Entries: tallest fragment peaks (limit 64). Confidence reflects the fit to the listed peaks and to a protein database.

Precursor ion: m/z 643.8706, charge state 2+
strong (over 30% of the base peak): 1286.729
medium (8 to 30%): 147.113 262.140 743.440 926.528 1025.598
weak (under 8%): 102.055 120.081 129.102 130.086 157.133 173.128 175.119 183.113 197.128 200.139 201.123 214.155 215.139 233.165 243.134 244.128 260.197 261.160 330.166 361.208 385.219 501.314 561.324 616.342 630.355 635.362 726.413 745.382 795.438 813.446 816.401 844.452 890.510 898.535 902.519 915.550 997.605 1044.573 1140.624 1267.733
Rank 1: RIDLLDSLVDK (firm, 99%)
Theoretical neutral mass: 1285.7242 Da
Error: +1.9 ppm
Intensity explained: 72%
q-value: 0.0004
Observed mass: 1285.727 Da
Residues the ladder does not order: R1-D3, L4-D6
Peak annotations: {"y1-H2O": 129.102, "y1-NH3": 130.086, "y1": 147.113, "y2-H2O": 244.128, "y2": 262.140, "y6-NH3++": 330.166, "y3": 361.208, "b3": 385.219, "y5": 561.324, "p-NH3++": 635.362, "b6": 726.413, "b7-H2O": 795.438, "b7": 813.446, "a8": 898.535, "y8": 902.519, "b8": 926.528, "a9": 997.605, "b9": 1025.598, "b10": 1140.624, "p": 1286.729}

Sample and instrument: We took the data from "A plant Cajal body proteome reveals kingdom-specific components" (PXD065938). The sample analysed here came from Nicotiana benthamiana. The sample: material: leaf nuclear fractions and isolated Cajal bodies; extract: fluorescence-activated sorted nuclei and particles, crosslink reversed; method: label-free, Orbitrap Exploris 480, top20 HCD; pooled peak list. Enzymatic digestion was performed using trypsin. Multiply charged fragments may be listed at their singly charged m/z, since the data were charge-deconvoluted.